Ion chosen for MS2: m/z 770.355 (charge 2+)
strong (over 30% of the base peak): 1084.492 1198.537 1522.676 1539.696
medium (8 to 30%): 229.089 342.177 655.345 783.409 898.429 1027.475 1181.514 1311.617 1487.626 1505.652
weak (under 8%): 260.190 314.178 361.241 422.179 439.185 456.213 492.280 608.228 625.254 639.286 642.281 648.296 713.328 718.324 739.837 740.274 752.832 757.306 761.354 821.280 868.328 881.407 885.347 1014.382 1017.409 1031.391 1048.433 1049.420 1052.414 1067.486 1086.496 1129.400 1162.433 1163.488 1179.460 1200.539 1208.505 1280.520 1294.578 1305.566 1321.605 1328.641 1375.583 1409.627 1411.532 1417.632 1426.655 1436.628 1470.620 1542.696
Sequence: NNINGEDQYMTIK
Match confidence: 99%
Calculated monoisotopic mass: 1538.7035 Da
Cleavages seen: 11 of 12
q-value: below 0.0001
Protein's organism: Periconia digitata
Order not shown by the fragments: I12-K13
Peak assignments: b2 229.09 | a3 314.18 | b3 342.18 | y3 361.24 | b4-17 439.19 | b4 456.21 | y4 492.28 | b6-17 625.25 | b6 642.28 | y5 655.35 | y12(2+) 713.33 | b7-17 740.27 | b7 757.31 | prec-18(2+) 761.35 | y6 783.41 | b8-17 868.33 | y7-17 881.41 | y7 898.43 | y8 1027.48 | b9-17 1031.39 | b9 1048.43 | y9-17 1067.49 | y9 1084.49 | b10-17 1162.43 | b10 1179.46 | y10-17 1181.51 | y10 1198.54 | b11 1280.52 | y11-17 1294.58 | y11 1311.62 | b12-18 1375.58 | prec 1539.70

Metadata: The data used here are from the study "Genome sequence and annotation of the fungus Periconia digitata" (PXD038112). This sample is of Periconia digitata origin. The sample: strain: Y3 (CNCM I-4278); material: mycelium. Cleavage enzyme: trypsin. Data were collected on timsTOF Pro.